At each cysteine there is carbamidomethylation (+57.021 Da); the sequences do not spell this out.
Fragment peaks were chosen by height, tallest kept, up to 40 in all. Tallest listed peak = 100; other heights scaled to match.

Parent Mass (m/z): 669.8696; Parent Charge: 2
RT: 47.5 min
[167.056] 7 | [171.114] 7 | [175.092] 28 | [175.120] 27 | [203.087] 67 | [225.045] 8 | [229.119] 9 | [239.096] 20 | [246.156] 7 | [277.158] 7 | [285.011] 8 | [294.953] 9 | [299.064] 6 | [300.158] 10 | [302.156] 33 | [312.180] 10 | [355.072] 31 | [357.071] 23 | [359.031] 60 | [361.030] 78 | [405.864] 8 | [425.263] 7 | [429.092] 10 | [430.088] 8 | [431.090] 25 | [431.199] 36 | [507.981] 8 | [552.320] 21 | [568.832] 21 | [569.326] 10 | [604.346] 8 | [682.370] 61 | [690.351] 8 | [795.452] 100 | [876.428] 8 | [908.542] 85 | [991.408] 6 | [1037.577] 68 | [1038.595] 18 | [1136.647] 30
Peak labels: 175.120 [y_1]; 312.180 [y_2]; 425.263 [y_3]; 682.370 [y_5]; 795.452 [y_6]; 908.542 [y_7]; 1037.577 [y_8]; 1136.647 [y_9]; 568.832 [y_9^2]; 604.346 [y_10^2]; 203.087 [b_2]; 302.156 [b_3]; 431.199 [b_4]; 175.092 [a_2]; 171.114 [int(AV)]; 229.119 [int(VE)]; 300.158 [int(AVE)]
Candidates, best first:
1) MAVEIIEQLHR (confident, 99%)
Modifications: none; Elemental formula: C58H99N17O17S; Matched intensity: 61%; Backbone bonds with an ion: 9 of 10; Taxon: Homo sapiens; Neutral mass: 1337.725 Da

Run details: Sample from Homo sapiens. The fragmentation method was HCD.